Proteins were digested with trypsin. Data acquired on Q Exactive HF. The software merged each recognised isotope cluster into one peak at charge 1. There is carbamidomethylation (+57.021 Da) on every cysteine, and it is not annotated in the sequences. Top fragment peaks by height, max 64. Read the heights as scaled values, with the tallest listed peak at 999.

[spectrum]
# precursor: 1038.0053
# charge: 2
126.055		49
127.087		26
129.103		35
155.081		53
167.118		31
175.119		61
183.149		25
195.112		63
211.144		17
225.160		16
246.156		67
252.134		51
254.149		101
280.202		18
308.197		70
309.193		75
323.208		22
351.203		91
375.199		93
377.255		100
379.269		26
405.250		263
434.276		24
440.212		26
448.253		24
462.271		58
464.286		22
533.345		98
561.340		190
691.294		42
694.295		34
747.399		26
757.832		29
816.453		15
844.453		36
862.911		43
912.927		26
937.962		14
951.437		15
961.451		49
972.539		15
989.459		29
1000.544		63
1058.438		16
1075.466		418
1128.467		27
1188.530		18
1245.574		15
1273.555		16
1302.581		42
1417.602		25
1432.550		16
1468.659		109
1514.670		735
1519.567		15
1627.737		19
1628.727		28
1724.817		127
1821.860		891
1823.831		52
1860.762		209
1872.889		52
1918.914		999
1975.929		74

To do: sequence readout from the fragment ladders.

The precursor m/z of 1038.0053 at charge 2+ translates to a neutral mass of 2073.996 Da.

y ladder from the C-terminus, baseline water + proton = 19.018:
y1 175.119: +156.101 = R
y2 246.156: +71.037 = A
y3 375.199: +129.043 = E
y(n) 691.294: +316.095 = a stretch of undetermined residues
y(n) 1075.466: +384.172 = a stretch of undetermined residues
y(n) 1188.530: +113.064 = L/I
y(n) 1302.581: +114.051 = perhaps N, or G + G
y(n) 1417.602: +115.021 = perhaps D
y(n) 1514.670: +97.068 = P
y(n) 1627.737: +113.067 = L/I
y(n) 1821.860: +194.123 = perhaps P + P
y(n) 1918.914: +97.054 = P
y(n) 1975.929: +57.015 = G
The whole peptide (MH+) lies 99.07 above the last y ion, matching V

With a proton (1.007) as the starting point, the b ladder from the N-terminus reads:
b(n) 254.149: +253.142 = a gap that could be P + R
b(n) 351.203: +97.054 = P
b(n) 448.253: +97.050 = P
b(n) 561.340: +113.087 = L/I
b(n) 1000.544: +439.204 = a stretch of undetermined residues

These singly charged ions give only part of the sequence: VGPPPLP[115.021][114.051]L[384.172][316.095]EAR. L is written for L/I.

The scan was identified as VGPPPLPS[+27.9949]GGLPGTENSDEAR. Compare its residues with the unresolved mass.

S[+27.9949] weighs 115.027, for the gap of 115.021.
GG weighs 114.043, for the gap of 114.051.
PGTE weighs 384.164, for the gap of 384.172.
NSD weighs 316.102, for the gap of 316.095.
The peptide's calculated mass is 2073.997 Da.

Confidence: fairly high, 90%
Annotation: 175.119: y(1)+, 246.156: y(2)+, 375.199: y(3)+, 691.294: y(6)+, 1075.466: y(10)+, 1188.530: y(11)+, 1245.574: y(12)+, 1302.581: y(13)+, 1417.602: y(14)+, 1514.670: y(15)+, 757.832: y(15)++, 1627.737: y(16)+, 1724.817: y(17)+, 862.911: y(17)++, 1821.860: y(18)+, 1918.914: y(19)+, 1975.929: y(20)+, 254.149: b(3)+, 351.203: b(4)+, 448.253: b(5)+, 561.340: b(6)+, 1000.544: b(11)+, 1058.438: y(10)-NH3+, 951.437: y(19)-NH3++, 129.103: a(2)+, 323.208: a(4)+, 533.345: a(6)+, 127.087: internal GP-CO, 155.081: internal GP, 167.118: internal PP-CO, 183.149: internal PL-CO, 195.112: internal PP, 211.144: internal PL, 252.134: internal GPP, 308.197: internal PPL, 405.250: internal PPPL, 440.212: internal PS[+27.9949]GGL, 1628.727: y(16)+ 13C